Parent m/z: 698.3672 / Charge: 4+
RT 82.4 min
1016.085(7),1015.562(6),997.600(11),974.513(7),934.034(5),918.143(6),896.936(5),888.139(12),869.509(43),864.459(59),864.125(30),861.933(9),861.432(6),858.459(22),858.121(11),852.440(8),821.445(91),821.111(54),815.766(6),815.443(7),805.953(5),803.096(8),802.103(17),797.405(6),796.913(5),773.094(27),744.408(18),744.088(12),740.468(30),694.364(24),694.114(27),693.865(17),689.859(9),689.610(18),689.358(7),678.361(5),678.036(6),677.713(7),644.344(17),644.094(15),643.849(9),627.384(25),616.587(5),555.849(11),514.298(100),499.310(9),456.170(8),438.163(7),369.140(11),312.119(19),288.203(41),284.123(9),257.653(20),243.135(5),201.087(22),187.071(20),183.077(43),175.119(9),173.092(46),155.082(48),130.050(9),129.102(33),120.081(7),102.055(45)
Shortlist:
1. EAEGSSAEYKKEIEELKELLPEIR: 99%
Theoretical neutral mass: 2789.4335 Da
Precursor error: +2.2 ppm
Matched intensity: 71%
Bond coverage: 14 of 23
Annotation: a1 102.06; a2 173.09; y1 175.12; b2-H2O 183.08; int. EG 187.07; b2 201.09; int. EI 243.14; y4²⁺ 257.65; y2 288.20; b3-H2O 312.12; b4-H2O 369.14; b5-H2O 456.17; y8²⁺ 499.31; y4 514.30; y9²⁺ 555.85; y5 627.38; p-H2O⁴⁺ 693.87; p-NH3⁴⁺ 694.11; p-NH3⁴⁺ 13C 694.36; y6 740.47; y18³⁺ 744.09; y19³⁺ 773.09; y20³⁺ 802.10; y13²⁺ 805.95; y21³⁺ 821.11; y21³⁺ 13C 821.45; y22³⁺ 864.13; y22³⁺ 13C 864.46; y7 869.51; y8 997.60

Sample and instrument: The sample was sourced from Homo sapiens. Experimental condition: extract: whole proteome; method: triplex SILAC (light/medium/heavy), basic reversed-phase fractionation, Q Exactive; silac mix: light DMSO, medium lenalidomide 1 uM, heavy lenalidomide 10 uM; fraction: 05. Proteolysis: trypsin. Fragmentation by HCD.